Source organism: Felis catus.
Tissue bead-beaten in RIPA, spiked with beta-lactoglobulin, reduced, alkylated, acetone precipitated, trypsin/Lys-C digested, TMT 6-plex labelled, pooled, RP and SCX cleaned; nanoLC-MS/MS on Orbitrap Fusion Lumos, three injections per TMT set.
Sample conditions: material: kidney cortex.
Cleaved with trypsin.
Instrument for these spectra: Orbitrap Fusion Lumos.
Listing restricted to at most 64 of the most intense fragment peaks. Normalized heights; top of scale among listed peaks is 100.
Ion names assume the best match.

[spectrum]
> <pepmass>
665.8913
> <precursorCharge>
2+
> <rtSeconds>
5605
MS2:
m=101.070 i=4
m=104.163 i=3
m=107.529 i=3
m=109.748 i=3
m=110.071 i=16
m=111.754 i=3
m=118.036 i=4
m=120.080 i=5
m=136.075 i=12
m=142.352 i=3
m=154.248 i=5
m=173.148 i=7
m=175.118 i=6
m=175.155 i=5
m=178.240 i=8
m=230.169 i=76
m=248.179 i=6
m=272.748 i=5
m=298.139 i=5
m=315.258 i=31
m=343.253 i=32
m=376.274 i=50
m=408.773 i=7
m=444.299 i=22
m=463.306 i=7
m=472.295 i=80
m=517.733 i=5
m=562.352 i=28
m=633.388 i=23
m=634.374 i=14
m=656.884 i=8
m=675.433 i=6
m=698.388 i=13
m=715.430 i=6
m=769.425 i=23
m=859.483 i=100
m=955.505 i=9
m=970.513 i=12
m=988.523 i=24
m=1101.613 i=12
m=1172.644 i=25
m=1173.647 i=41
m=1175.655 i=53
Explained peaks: {"376.274": "y1 +K(tmt)", "562.352": "y2 +W", "633.388": "y3 +A", "859.483": "y5 +PE", "988.523": "y6 +E", "343.253": "b1 +(tmt)-L", "472.295": "b2 +E", "698.388": "b4 +PE", "769.425": "b5 +A", "955.505": "b6 +W", "970.513": "y6-H2O", "315.258": "a1", "444.299": "a2", "656.884": "parent-H2O++", "298.139": "int(PEA)", "230.169": "cleaved tag"}
Rank 1: (tmt)-LEPEAWK(tmt), 98%
Mods: a TMT 6/10/11-plex tag on the N-terminus and a TMT 6/10/11-plex tag on K7; Formula: C57[13C]8H101N11[15N]2O16; Calculated mass: 1329.7698 Da; Precursor error: -1.3 ppm; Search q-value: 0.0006; Organism: Felis catus; Observed mass: 1329.768 Da; Stretches of unproven order: P3-E4